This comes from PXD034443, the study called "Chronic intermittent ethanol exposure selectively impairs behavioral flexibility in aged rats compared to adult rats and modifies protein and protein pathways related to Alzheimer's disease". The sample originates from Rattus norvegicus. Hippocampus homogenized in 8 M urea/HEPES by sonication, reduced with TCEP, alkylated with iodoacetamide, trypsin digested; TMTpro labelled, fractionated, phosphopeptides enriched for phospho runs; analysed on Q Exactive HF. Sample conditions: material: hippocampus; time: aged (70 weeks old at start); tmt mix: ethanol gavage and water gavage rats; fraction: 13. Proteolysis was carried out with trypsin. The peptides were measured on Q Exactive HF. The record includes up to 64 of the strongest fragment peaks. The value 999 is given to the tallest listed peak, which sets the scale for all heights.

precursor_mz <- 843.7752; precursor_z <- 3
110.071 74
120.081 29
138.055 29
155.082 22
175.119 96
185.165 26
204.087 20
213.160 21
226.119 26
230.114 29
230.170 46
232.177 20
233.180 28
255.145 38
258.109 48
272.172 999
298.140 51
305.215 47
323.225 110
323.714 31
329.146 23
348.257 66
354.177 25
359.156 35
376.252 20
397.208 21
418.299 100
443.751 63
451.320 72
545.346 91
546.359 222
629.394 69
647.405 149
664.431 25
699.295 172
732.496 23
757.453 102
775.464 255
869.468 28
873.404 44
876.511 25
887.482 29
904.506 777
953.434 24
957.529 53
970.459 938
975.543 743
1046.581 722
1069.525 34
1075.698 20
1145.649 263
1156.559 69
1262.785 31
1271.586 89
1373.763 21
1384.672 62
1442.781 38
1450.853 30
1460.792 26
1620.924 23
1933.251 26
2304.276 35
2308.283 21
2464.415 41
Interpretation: [+304.2071]-IQTQEAAVIDSVPGAQETDPR (confidence 99%)
Modifications: a TMTpro tag on the N-terminus
Molecular formula: C101[13C]7H178N28[15N]2O39
Matched intensity: 83%
Bond coverage: 15 of 20
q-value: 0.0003
Source protein: POP1 homolog, ribonuclease P/MRP subunit (Pop1, D4AE75)
Position in protein: 748-768
Order not fixed by the main ion series: G14-D19
Fragment ions:
110.071 74 ?
120.081 29 ?
138.055 29 ?
155.082 22 int(PG)
175.119 96 y1
185.165 26 int(VI-CO)
204.087 20 ?
213.160 21 int(VI)
226.119 26 int(PGA)
230.114 29 int(QT)
230.170 46 ?
232.177 20 ?
233.180 28 ?
255.145 38 y2-NH3
258.109 48 int(QE)
272.172 999 y2
298.140 51 ?
305.215 47 intact tag
323.225 110 ?
323.714 31 ?
329.146 23 int(QEA)
348.257 66 ?
354.177 25 int(PGAQ)
359.156 35 int(TQE)
376.252 20 ?
397.208 21 ?
418.299 100 b1
443.751 63 ?
451.320 72 ?
545.346 91 ?
546.359 222 b2
629.394 69 b3-H2O
647.405 149 b3
664.431 25 ?
699.295 172 ?
732.496 23 ?
757.453 102 b4-H2O
775.464 255 b4
869.468 28 ?
873.404 44 y8
876.511 25 a5
887.482 29 b5-NH3
904.506 777 b5
953.434 24 y9-NH3
957.529 53 b6-H2O
970.459 938 y9
975.543 743 b6
1046.581 722 b7
1069.525 34 y10
1075.698 20 ?
1145.649 263 b8
1156.559 69 y11
1262.785 31 ?
1271.586 89 y12
1373.763 21 b10
1384.672 62 y13
1442.781 38 b11-H2O
1450.853 30 ?
1460.792 26 b11
1620.924 23 ?
1933.251 26 ?
2304.276 35 ?
2308.283 21 ?
2464.415 41 ?